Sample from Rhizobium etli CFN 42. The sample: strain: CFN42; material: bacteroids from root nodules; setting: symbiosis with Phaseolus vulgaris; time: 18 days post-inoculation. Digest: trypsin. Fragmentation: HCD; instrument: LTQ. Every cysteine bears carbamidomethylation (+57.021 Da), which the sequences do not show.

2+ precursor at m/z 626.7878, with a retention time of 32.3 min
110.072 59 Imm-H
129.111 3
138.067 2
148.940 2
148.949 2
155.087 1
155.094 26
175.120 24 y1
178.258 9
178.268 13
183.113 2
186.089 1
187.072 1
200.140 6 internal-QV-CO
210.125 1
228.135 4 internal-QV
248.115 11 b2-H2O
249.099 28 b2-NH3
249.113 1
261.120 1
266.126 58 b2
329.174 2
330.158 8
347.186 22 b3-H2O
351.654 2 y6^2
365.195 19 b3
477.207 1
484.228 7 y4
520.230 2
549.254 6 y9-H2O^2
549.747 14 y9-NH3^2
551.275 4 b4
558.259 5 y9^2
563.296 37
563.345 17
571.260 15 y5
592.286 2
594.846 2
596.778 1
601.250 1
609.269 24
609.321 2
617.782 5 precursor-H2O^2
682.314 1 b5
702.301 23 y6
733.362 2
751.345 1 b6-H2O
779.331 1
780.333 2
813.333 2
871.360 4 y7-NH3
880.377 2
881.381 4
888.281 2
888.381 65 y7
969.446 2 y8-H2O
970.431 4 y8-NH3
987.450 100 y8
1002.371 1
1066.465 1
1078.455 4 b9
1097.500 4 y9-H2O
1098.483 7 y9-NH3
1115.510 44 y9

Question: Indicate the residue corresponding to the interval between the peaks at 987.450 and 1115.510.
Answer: Difference 128.060, in line with glutamine (Q) (residue mass 128.059).

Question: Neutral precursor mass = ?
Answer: The calculation (m/z − 1.00728) × 2 returns 1251.561 Da.

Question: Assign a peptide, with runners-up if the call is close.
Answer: HQVWMSHGDR
Probability: 99%
Lower-ranked matches: -

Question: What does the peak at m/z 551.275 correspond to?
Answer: The ion b4 gives the peak at m/z 551.275; it corresponds to the first 4 residues (HQVW), charge 1+.